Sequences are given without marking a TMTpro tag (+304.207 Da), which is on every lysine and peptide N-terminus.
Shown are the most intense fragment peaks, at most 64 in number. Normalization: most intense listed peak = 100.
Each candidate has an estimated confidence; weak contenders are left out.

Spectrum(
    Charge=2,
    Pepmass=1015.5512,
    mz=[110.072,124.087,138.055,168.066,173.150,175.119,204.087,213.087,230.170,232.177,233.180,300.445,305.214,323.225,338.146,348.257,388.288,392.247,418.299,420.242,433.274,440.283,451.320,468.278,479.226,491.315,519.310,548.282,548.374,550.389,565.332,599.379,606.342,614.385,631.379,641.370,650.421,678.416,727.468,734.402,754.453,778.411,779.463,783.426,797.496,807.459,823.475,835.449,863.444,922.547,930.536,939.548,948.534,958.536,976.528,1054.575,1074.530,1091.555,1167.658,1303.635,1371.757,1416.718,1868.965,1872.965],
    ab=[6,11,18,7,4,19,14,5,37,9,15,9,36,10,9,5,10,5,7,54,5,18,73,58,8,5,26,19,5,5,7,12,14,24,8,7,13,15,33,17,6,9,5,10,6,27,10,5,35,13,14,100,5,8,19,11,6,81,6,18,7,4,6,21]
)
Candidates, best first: {"DVSQELDPDLYK": "99%"}
Elemental formula: C78[13C]14H146N16[15N]4O30 | Calculated mass: 2029.0865 Da | Share of listed intensity explained: 53% | Bond coverage: 10 of 11 | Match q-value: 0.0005 | Source protein: Islet cell autoantigen 1 (ICA1, Q05084)
What each peak is: 451.32 y1 +K; 614.39 y2 +Y; 727.47 y3 +L; 939.55 y5 +PD; 1054.58 y6 +D; 1167.66 y7 +L; 420.24 b1 +D; 519.31 b2 +V; 606.34 b3 +S; 734.40 b4 +Q; 863.44 b5 +E; 976.53 b6 +L; 1091.56 b7 +D; 1303.64 b9 +PD; 1416.72 b10 +L; 1074.53 b7-NH3; 392.25 a1; 491.32 a2; 835.45 a5; 948.53 a6; 213.09 internal DP; 305.21 cleaved tag

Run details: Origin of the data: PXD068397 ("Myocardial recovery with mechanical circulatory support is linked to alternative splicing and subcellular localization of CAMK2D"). Source species: Homo sapiens. Proteins were proteolysed with trypsin. Instrument of acquisition: Q Exactive HF-X. The peak lists were processed by MaxQuant, which moves fragments of known charge to their 1+ m/z.